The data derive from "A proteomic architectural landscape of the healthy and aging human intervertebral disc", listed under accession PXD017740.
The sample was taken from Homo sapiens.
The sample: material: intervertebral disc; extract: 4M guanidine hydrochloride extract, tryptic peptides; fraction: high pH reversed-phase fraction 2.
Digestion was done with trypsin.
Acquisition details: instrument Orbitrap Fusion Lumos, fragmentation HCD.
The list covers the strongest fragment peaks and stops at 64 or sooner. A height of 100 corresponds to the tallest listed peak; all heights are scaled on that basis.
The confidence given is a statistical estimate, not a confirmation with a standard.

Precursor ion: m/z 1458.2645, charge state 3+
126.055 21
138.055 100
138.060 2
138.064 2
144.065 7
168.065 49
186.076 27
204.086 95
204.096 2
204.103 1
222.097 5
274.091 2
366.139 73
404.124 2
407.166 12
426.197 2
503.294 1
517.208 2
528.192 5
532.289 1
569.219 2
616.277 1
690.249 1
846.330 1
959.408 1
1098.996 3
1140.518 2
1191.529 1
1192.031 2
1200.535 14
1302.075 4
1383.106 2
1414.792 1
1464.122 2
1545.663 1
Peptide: DQC[+57.0215]IVDDITYNVNDTFHK, glycosylated (about 2175 Da of glycan, composition uncertain), taking the precursor as the M+1 isotope peak, 0.90
Neutral mass: 4371.772 Da
Assignments: ox HexNAc fragment (138.055), ox HexNAc fragment (144.065), ox HexNAc-2H2O (168.065), ox HexNAc-H2O (186.076), ox HexNAc (204.086), ox HexHexNAc (366.139), b3 (404.124), b4 (517.208), ox Hex2HexNAc (528.192), y4 (532.289), b5 (616.277), b7 (846.330), b8 (959.408), Y0++ (1098.996), Y1++ (1200.535), Y2++ (1302.075), Y3++ (1383.106), Y4++ (1464.122)